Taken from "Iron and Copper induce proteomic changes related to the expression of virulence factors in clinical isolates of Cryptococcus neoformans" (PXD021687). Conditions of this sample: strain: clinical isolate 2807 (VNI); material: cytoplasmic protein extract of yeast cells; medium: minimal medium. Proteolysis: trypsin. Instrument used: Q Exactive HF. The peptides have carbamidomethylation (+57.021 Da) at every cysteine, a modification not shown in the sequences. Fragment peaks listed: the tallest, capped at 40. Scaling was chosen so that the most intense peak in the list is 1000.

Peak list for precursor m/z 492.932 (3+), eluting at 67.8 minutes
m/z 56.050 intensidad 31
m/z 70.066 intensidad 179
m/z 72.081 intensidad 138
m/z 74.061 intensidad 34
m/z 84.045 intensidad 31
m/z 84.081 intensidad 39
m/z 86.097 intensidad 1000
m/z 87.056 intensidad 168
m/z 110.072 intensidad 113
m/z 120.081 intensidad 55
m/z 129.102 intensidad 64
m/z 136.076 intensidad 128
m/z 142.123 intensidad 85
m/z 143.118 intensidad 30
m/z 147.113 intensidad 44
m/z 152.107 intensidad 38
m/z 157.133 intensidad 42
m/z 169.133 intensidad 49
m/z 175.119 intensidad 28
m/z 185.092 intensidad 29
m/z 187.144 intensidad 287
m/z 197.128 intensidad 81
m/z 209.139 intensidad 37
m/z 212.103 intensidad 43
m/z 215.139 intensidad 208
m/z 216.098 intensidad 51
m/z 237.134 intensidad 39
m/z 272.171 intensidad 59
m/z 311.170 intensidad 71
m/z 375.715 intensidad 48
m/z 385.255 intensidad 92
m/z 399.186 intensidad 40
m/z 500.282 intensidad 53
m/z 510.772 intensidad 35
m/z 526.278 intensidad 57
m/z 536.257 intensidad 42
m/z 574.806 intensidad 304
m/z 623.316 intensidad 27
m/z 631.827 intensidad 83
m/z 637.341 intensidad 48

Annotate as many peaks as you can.
175.119 y1 +R, 272.171 y2 +P, 385.255 y3 +L, 500.282 y4 +D, 637.341 y5 +H, 375.715 y6 2+ +L, 526.278 y9 2+ +SVD, 574.806 y10 2+ +P, 631.827 y11 2+ +N, 215.139 b2 +LT, 623.316 y11-NH3 2+, 197.128 b2-H2O, 311.170 b3-H2O, 187.144 a2, 185.092 int(PS), 212.103 int(NP), 216.098 int(TN), 399.186 int(PSVD), 70.066 immonium P, 72.081 immonium V, 74.061 immonium T, 86.097 immonium L/I, 87.056 immonium N, 110.072 immonium H

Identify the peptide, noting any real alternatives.
LTNPSVDLHDLPR [0.99]